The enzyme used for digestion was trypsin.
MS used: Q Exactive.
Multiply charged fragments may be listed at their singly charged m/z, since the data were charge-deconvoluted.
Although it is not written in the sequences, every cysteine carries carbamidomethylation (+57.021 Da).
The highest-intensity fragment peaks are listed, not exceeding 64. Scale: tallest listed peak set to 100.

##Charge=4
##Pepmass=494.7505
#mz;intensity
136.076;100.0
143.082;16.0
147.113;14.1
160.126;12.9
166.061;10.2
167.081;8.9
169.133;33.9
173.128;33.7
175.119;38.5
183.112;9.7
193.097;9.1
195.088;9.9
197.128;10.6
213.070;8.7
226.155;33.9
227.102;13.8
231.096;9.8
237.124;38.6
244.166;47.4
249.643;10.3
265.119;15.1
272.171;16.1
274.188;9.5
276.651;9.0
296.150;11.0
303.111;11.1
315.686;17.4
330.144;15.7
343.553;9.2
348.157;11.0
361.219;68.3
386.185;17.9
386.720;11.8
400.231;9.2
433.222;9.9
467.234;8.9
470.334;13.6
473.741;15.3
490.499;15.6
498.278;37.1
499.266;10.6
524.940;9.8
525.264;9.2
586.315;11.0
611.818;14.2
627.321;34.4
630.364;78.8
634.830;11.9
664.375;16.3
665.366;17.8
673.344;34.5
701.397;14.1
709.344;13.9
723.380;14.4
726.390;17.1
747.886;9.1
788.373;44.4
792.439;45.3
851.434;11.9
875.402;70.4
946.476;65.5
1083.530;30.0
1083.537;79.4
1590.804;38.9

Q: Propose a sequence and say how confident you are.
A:
1. CPKPPEIAHGYVEHSVR - almost certain, 99%

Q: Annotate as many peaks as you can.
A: 136.076 immonium Y; 175.119 y(1); 249.643 y(4) 2+; 274.188 y(2); 361.219 y(3); 386.185 b(3); 473.741 y(8) 2+; 490.499 precursor-NH3 4+; 498.278 y(4); 627.321 y(5); 726.390 y(6); 851.434 y(15)-NH3 2+; 946.476 y(8); 1083.530 y(9); 1590.804 y(14)

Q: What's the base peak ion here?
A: m/z 136.076 corresponds to immonium Y, i.e. the immonium ion of tyrosine.

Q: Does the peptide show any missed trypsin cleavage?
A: Missed sites: 0.